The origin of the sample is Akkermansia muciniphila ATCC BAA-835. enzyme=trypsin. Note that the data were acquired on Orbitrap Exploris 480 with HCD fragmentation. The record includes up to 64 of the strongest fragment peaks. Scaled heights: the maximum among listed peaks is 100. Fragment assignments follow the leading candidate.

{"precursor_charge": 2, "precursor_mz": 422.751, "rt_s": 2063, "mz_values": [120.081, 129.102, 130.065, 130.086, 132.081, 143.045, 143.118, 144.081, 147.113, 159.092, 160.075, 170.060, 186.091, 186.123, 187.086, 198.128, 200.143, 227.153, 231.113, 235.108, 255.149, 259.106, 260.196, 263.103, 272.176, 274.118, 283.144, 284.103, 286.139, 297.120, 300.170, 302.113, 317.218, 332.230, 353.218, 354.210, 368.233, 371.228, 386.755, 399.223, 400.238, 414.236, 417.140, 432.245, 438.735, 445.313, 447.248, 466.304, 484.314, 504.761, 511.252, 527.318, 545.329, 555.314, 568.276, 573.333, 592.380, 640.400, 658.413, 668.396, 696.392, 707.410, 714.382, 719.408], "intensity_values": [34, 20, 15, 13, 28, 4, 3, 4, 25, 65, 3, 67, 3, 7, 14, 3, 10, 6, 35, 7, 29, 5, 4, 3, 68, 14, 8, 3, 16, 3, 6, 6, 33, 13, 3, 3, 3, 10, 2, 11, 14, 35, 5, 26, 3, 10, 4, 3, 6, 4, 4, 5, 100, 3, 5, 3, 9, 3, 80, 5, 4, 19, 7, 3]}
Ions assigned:
m/z 129.10: y1-H2O
m/z 130.09: y1-NH3
m/z 147.11: y1
m/z 159.09: imm. W
m/z 260.20: y2
m/z 272.18: a2
m/z 286.14: internal-LDG
m/z 300.17: b2
m/z 317.22: y3
m/z 399.22: internal-ILDG
m/z 414.24: prec-NH3^2
m/z 432.25: y4
m/z 527.32: y5-H2O
m/z 545.33: y5
m/z 640.40: y6-H2O
m/z 658.41: y6
Shortlist: {"WILDGLK": "almost certain, 99%"}
Monoisotopic mass: 843.4854 Da | Matched intensity: 53% | Backbone bonds with an ion: 6 of 6 | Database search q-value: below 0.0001 | Species: Akkermansia muciniphila | Order not fixed by the main ion series: none